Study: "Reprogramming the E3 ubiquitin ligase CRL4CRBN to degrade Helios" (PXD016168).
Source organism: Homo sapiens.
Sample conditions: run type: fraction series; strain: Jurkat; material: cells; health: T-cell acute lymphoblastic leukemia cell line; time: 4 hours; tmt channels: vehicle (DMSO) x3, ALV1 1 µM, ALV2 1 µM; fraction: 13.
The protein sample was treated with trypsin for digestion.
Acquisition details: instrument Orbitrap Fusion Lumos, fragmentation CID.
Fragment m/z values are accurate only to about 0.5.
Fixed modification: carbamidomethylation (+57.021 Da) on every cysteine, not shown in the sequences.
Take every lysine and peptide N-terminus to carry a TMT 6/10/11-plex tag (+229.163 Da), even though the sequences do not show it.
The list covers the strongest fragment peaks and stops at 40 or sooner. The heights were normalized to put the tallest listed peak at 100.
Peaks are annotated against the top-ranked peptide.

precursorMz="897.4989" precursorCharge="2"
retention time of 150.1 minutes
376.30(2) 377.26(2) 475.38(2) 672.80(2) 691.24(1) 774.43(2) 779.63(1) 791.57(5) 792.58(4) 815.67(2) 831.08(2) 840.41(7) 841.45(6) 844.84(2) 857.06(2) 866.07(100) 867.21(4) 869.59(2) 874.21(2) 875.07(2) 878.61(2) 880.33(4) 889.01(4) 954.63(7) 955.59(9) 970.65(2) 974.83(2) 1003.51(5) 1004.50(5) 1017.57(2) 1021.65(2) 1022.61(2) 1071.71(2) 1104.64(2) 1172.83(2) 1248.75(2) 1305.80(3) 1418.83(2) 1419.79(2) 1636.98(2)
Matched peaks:
y1: 376.30
y2: 475.38
b12: 1418.83
y8-H2O: 1003.51
y8-NH3: 1004.50
b12 M+1: 1419.79
First choice: M(+15.99)LGPEGGEGFVVK (prob. 0.90)
Monoisotopic mass: 1792.9799 Da
Precursor mass error: +1.9 ppm
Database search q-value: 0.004
Source protein: Heterogeneous nuclear ribonucleoprotein F (HNRNPF, P52597)
Residues the ladder does not order: M1-V11